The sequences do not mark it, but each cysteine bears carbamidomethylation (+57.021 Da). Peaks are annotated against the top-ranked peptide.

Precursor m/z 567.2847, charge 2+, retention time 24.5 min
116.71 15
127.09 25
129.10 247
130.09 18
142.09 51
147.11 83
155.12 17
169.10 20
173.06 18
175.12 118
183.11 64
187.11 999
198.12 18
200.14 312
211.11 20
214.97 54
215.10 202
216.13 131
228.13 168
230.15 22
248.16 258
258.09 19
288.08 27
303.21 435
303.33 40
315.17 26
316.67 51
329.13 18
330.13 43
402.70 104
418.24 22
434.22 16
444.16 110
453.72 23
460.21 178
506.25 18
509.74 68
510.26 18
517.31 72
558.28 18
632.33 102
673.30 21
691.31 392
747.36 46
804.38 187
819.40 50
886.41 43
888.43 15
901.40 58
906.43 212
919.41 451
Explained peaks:
147.11: y1 +K
248.16: y2 +T
434.22: y4 +AD
691.31: y6 +PC
819.40: y7 +K
906.43: y8 +S
453.72: y8++
510.26: y9++ +L
228.13: b2 +NL
315.17: b3 +S
886.41: b8
129.10: y1-H2O
130.09: y1-NH3
230.15: y2-H2O
673.30: y6-H2O
888.43: y8-H2O
211.11: b2-NH3
200.14: a2
329.13: int. PCA
444.16: int. PCAD
Top candidate: NLSKPCADTK (very high, 99%)
Mods: only the fixed ones
Calculated mass: 1132.5547 Da
Mass error: +0.2 ppm
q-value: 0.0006

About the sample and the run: Digestion enzyme: trypsin. The peptides were measured on Q Exactive HF.